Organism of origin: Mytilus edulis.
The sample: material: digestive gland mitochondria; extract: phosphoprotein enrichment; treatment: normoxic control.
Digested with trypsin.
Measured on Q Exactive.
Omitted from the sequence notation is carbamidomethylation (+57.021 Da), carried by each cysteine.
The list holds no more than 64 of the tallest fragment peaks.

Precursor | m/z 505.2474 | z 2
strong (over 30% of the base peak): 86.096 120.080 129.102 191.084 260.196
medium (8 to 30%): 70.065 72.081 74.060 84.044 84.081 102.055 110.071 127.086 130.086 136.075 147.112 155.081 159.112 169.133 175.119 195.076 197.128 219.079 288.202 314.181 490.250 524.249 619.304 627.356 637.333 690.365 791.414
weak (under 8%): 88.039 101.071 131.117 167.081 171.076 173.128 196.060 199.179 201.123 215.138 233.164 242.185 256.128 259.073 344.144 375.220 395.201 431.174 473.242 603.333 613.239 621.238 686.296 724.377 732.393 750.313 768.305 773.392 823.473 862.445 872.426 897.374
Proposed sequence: M[Oxidation]ATSIDDLK
ID confidence: confident, 99%
Competing matches: none close
Modified residues: oxidation on M1 | Elemental formula: C41H72N10O17S | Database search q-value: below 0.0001 | Organism: Mytilus edulis
Assigned peaks: 147.112: y1; 260.196: y2; 375.220: y3; 490.250: y4; 603.333: y5; 690.365: y6; 791.414: y7; 862.445: y8; 219.079: b2; 129.102: y1-H2O; 130.086: y1-NH3; 242.185: y2-H2O; 155.081: b2-CH4SO; 256.128: b3-CH4SO; 686.296: b7-CH4SO; 191.084: a2; 344.144: int. IDD; 431.174: int. SIDD; 74.060: Imm-T; 84.081: Imm-K-NH3; 86.096: Imm-L/I; 88.039: Imm-D